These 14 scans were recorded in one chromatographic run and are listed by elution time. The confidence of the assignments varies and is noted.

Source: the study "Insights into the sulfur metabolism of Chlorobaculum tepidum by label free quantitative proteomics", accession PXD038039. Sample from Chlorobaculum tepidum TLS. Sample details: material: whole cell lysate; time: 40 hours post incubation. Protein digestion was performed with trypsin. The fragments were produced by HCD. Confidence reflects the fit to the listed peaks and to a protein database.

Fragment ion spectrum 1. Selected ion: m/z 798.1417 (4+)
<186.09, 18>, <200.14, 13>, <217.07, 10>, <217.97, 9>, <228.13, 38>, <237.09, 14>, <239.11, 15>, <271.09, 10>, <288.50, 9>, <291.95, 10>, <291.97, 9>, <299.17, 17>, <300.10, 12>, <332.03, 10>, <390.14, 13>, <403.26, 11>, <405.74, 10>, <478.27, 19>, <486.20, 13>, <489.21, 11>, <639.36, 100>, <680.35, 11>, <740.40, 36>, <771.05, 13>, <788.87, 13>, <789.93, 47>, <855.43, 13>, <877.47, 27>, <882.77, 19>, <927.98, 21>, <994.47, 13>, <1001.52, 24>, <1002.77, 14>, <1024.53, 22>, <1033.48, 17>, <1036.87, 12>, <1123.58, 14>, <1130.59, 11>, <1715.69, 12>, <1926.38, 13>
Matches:
- INAEDPEHM[+15.9949]FRPSPGEIQVFHTPGGPGVR isolated at M+2, moderate, 70%
- INAEDPEHMFRPSP[+15.9949]GEIQVFHTPGGPGVR isolated at M+2, very weak, 15%
These differ only in where the modification sits.
Fragment annotation under the best match:
y7+: 639.36
b2+: 228.13
y8+: 740.40
y9+: 877.47
y10+: 1024.53
b3+: 299.17
a2+: 200.14

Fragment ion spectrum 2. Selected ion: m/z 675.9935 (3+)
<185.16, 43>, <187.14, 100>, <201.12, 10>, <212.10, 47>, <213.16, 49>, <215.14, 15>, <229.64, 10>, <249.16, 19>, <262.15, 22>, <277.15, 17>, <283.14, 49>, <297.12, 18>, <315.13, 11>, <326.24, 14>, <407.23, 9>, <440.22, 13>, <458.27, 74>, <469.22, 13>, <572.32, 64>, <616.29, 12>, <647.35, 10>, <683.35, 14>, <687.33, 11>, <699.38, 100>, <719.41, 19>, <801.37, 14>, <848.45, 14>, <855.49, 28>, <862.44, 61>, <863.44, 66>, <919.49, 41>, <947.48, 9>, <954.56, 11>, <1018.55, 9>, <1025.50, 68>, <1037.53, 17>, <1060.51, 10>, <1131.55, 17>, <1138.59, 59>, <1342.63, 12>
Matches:
- TLPNAWFANM[+15.9949]YQNPVSR isolated at M+1, strong, 85%
Molecular formula: C91H133N25O26S; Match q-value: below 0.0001; Residues the ladder does not order: T1-L2, P3-W6, F7-M10, Y11-Q12, P14-V15, S16-R17
Fragment annotation:
a2+: 187.14
y4+: 458.27
y7+: 863.44
y5+: 572.32
internal PNA: 283.14
y2+: 262.15
y10-CH4SO+: 1131.55
b2+: 215.14
b6+: 683.35
internal PNAW: 469.22
internal PNAWF: 616.29
y11+: 1342.63
internal PNAWFA: 687.33
y9-CH4SO+: 1060.51
y4++: 229.64

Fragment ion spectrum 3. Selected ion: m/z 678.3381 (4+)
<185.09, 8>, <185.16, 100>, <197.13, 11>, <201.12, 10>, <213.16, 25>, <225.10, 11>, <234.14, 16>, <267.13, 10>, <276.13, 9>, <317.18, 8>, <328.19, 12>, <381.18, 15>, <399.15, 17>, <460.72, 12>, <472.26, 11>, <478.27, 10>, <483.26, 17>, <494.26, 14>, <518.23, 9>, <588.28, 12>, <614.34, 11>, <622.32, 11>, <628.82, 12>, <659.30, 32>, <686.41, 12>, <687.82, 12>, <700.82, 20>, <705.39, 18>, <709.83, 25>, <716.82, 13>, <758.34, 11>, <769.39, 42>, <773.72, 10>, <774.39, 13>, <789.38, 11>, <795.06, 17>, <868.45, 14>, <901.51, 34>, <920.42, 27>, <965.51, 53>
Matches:
- VIDPGEDLHRDPWNTPVFQIM[+15.9949]SK, strong, 90%
Molecular formula: C121H184N32O37S; Error: +0.4 ppm; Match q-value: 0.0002; Residues the ladder does not order: V1-I2, P4-T15, S22-K23
Fragment annotation:
a2+: 185.16
y8+: 965.51
y6+: 769.39
y8-CH4SO+: 901.51
b2+: 213.16
y6-CH4SO+: 705.39
internal DPGE: 399.15
y8++: 483.26
y20+++: 795.06
y2+: 234.14
y3+: 381.18
y7+: 868.45
y4+: 494.26
b3+: 328.19
y5+: 622.32
internal PV: 197.13
internal PVFQ: 472.26
internal FQ: 276.13
y3-CH4SO+: 317.18

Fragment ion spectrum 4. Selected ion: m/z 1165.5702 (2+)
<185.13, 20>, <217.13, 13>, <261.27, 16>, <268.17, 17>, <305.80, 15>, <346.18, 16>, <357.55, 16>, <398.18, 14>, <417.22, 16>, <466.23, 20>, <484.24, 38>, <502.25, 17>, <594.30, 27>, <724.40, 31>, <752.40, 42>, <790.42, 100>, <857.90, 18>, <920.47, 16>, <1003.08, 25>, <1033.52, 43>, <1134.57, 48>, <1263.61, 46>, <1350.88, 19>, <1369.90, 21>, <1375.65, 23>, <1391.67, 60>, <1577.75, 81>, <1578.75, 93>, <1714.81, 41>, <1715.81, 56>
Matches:
- AIETSLHWQETGWPVTFGNR isolated at M+1, very strong, 99%
Molecular formula: C106H153N29O31; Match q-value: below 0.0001; Residues the ladder does not order: A1-I2, E3-S5, G12-W13, P14-V15, T16-F17, G18-R20
Fragment annotation:
y7+: 790.42
y13+ iso1: 1578.75
y13+: 1577.75
y12+: 1391.67
y14+ iso1: 1715.81
y10+: 1134.57
y11+: 1263.61
y9+: 1033.52
b7+: 752.40
y14+: 1714.81
b5-H2O+: 484.24
a7+: 724.40
y5+: 594.30
b2+: 185.13
y14++: 857.90
b5+: 502.25
b8-H2O+: 920.47
y3+: 346.18

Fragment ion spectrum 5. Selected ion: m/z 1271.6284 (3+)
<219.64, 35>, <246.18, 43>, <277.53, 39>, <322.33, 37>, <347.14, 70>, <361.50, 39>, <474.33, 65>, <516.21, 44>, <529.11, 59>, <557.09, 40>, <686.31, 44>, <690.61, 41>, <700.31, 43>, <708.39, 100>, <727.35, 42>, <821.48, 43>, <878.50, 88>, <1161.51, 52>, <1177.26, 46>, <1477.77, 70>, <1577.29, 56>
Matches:
- AM[+15.9949]QLALEEDRFQGDITTEATVDQNQLGLGYIEVK isolated at M+1, weak, 45%
- AM[+15.9949]QLALEEDRFQGDITTEATVDQN[+0.9840]QLGLGYIEVK, very weak, 10%
The extra dalton could be deamidation or an isotope peak.
Fragment annotation under the best match:
y6+: 708.39
y8+: 878.50
b3+: 347.14
y7+: 821.48
y2+: 246.18

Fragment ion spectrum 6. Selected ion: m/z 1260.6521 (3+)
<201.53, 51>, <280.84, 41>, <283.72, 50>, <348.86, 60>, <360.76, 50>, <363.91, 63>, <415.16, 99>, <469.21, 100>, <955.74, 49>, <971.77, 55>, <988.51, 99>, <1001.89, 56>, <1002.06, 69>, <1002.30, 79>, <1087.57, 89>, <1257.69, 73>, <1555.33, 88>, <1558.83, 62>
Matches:
- DGGNAVGVSGLDADTILAKPSPNASTLGLVGEVAEINTR isolated at M+1, weak, 60%
Fragment annotation:
b5+: 415.16
y9+: 988.51
y10+: 1087.57
y31++: 1555.33
y12+: 1257.69
y15+: 1558.83

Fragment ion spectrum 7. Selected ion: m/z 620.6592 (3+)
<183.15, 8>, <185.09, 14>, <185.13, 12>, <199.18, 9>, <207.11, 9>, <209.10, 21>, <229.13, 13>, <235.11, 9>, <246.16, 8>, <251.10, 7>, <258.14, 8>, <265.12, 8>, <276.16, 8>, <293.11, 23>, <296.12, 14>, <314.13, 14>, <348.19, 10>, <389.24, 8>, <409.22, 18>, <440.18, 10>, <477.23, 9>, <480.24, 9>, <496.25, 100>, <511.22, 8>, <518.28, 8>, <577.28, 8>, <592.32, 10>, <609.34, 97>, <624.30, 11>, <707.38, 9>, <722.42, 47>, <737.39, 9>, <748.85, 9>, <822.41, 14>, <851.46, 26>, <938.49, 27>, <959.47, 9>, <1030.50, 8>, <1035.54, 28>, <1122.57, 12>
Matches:
- LAYEFLSPSEIISYAR isolated at M+1, very strong, 99%
Molecular formula: C87H131N19O26; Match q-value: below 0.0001; Residues the ladder does not order: L1-A2, A15-R16
Fragment annotation:
y4+: 496.25
y5+: 609.34
y6+: 722.42
y9+: 1035.54
y8+: 938.49
y7+: 851.46
internal YE: 293.11
y3+: 409.22
internal PSE: 314.13
internal SP: 185.09
internal PSE-H2O: 296.12
y2-NH3+: 229.13
b2+: 185.13
y10+: 1122.57
b5+: 624.30
b3+: 348.19
internal YEF: 440.18
internal AY-CO: 207.11
b4+: 477.23
b6+: 737.39
internal AY: 235.11
internal AYEF: 511.22
y9++: 518.28
internal YE-CO: 265.12
y2+: 246.16
internal SY: 251.10

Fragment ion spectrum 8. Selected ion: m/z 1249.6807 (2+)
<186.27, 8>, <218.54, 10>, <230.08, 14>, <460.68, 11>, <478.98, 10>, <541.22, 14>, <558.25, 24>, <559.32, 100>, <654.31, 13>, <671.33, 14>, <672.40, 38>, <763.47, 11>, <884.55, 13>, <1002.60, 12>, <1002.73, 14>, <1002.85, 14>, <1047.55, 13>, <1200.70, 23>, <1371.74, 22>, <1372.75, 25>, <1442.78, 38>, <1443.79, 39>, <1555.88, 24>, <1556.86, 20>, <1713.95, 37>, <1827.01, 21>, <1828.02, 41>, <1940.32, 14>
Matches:
- LTNDNILGTIAGDDTVLVIPSTVR isolated at M+1, strong, 90%
Molecular formula: C108H185N29O38; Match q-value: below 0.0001; Residues the ladder does not order: L1-N5, G8-T9, G12-V16, L17-V18, P20-R24
Fragment annotation:
y5+: 559.32
y18+ iso1: 1828.02
y14+ iso1: 1443.79
y6+: 672.40
y14+: 1442.78
y17+: 1713.95
y13+ iso1: 1372.75
b5+: 558.25
y15+: 1555.88
y13+: 1371.74
y18+: 1827.01
internal ND: 230.08
b5-NH3+: 541.22
b6+: 671.33
y8+: 884.55
b6-NH3+: 654.31

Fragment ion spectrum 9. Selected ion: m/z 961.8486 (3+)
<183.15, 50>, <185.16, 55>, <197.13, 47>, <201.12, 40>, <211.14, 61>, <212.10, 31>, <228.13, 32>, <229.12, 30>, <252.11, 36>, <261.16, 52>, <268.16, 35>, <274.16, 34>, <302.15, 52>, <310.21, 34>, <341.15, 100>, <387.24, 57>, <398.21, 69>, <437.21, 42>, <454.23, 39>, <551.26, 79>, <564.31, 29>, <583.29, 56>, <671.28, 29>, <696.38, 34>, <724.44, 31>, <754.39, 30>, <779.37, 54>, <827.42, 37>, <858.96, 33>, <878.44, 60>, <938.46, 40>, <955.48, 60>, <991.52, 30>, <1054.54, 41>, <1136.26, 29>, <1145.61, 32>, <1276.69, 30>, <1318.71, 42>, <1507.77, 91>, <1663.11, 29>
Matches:
- IPGFPIVLHGASSVPQDLVQMINAHGGK isolated at M+1, strong, 90%
Molecular formula: C130H208N36O36S; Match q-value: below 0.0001; Residues the ladder does not order: I1-P2, F4-V7, L8-S13, P15-L18, N23-A24, G26-K28
Fragment annotation:
internal PQD: 341.15
y14+: 1507.77
y4+: 398.21
b2+: 211.14
y9+: 955.48
y6+: 583.29
internal PGF: 302.15
y3+: 261.16
a2+: 183.15
y10+: 1054.54
y9-NH3+: 938.46
internal PQDL: 454.23
y8+: 827.42
internal HGG: 252.11
b3+: 268.16
internal PIV: 310.21
y7+: 696.38
b7+: 724.44
y14++: 754.39
b13+: 1276.69

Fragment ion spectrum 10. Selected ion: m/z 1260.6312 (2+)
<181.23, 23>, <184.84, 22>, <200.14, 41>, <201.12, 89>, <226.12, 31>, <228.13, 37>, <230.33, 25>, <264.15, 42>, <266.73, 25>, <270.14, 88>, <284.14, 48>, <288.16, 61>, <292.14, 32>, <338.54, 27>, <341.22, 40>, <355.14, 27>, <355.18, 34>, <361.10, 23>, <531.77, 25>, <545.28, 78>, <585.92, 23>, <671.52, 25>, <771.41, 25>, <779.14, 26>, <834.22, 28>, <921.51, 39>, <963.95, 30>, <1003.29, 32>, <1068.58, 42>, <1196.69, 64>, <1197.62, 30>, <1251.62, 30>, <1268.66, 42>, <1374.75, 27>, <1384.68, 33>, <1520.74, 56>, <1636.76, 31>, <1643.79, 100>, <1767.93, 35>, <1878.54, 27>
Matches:
- QVIVAEMLDHDAEFYVSIIGNR isolated at M+1, strong, 90%
Molecular formula: C112H175N29O35S; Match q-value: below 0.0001; Residues the ladder does not order: Q1-V2, V4-M7, L8-D9, H10-D11, Y15-R22
Fragment annotation:
y13+: 1520.74
y9+: 1068.58
y11+: 1268.66
a2+: 200.14
b3+: 341.22
y8+: 921.51
b2+: 228.13
y10+: 1197.62
b11+: 1251.62
b7+: 771.41

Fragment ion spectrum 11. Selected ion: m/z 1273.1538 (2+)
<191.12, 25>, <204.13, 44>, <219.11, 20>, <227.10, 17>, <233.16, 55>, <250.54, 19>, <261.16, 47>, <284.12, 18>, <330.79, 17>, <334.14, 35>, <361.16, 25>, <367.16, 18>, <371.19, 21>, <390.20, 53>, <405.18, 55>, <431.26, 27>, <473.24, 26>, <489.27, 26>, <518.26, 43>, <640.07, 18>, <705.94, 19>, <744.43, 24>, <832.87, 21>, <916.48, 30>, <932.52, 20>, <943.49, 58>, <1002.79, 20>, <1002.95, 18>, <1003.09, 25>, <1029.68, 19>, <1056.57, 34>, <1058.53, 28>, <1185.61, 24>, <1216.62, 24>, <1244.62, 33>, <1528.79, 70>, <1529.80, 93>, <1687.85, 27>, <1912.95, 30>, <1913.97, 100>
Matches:
- FLEVFIDGHWWVVGDALENIGK isolated at M+1, strong, 90%
Molecular formula: C122H174N28O32; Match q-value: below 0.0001; Residues the ladder does not order: F1-L2, F5-H9, W11-V13, G14-D15, A16-E18, N19-I20, G21-K22
Fragment annotation:
a2+: 233.16
b3+: 390.20
b2+: 261.16
y2+: 204.13
b10+: 1244.62
y9+: 916.48
b9+: 1058.53
y4+: 431.26
b4+: 489.27
a10+: 1216.62
y7+: 744.43
internal VVGD: 371.19

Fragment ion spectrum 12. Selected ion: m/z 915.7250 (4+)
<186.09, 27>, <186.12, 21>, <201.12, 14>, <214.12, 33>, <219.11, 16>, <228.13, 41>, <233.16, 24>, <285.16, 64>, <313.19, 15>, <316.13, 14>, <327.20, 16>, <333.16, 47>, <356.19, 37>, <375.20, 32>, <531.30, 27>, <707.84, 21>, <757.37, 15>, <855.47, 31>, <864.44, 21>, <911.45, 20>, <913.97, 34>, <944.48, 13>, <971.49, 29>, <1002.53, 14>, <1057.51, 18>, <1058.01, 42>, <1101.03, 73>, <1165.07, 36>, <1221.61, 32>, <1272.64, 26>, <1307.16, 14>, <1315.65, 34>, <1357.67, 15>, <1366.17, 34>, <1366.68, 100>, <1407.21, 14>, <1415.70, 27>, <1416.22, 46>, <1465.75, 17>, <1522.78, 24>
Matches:
- AVNAFINVVTSTLKSGDDVTLVGFGTFTTGDRAER isolated at M+1, strong, 95%
Molecular formula: C160H256N44O54; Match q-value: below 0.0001; Residues the ladder does not order: A1-N3, F5-V8, S11-T12, G16-D17, T20-L21, G23-D31, A33-R35
Fragment annotation:
y26++ iso1: 1366.68
y21++: 1101.03
b3+: 285.16
internal NAF: 333.16
y20++ iso1: 1058.01
internal IN: 228.13
b4+: 356.19
y22++: 1165.07
y25++: 1315.65
y26++: 1366.17
y17++: 913.97
internal VN: 214.12
y23++: 1221.61
y3+: 375.20
y18++: 971.49
y27++: 1415.70
internal NA: 186.09
y4+: 531.30
internal VN-CO: 186.12
y16++: 864.44
y13++: 707.84
y20++: 1057.51
internal INV: 327.20
internal AF: 219.11
y14++: 757.37
internal NVV: 313.19
internal VT: 201.12
y27-NH3++: 1407.21

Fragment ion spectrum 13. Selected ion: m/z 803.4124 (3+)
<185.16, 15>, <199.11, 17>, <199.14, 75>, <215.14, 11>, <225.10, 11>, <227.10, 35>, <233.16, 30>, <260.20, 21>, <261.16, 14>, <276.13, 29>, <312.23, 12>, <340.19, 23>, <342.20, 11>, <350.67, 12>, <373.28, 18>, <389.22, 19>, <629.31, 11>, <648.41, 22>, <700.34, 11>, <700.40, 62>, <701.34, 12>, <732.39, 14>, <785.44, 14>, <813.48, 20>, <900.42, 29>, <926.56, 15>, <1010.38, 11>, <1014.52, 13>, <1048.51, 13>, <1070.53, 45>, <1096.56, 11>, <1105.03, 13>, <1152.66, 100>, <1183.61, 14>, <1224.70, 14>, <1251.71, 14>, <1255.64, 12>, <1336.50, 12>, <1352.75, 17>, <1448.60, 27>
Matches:
- VVLFNDDDHTFDEVIFQIIK isolated at M+1, strong, 90%
Molecular formula: C112H167N25O34; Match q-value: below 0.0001; Residues the ladder does not order: F4-H9, F11-I15, F16-Q17, I19-K20
Fragment annotation:
b2+: 199.14
y5+: 648.41
y2+: 260.20
internal IFQ: 389.22
y3+: 373.28
y11+: 1352.75
y10+: 1251.71
y17++: 1048.51
b3+: 312.23
internal EVI: 342.20

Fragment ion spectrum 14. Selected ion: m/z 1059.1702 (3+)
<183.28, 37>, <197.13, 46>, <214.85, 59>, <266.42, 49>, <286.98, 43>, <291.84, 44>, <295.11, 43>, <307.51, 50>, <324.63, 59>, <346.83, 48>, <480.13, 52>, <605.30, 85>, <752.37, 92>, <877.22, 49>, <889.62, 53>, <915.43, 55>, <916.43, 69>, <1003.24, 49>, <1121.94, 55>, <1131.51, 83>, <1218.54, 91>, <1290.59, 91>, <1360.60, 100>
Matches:
- SEGSYSDLNRILAYMIAASSEYFGTNTGR isolated at M+2, weak, 60%
Fragment annotation:
y13+: 1360.60
y7+: 752.37
y11+: 1218.54
y6+: 605.30
y10+: 1131.51
y8+ iso1: 916.43
y8+: 915.43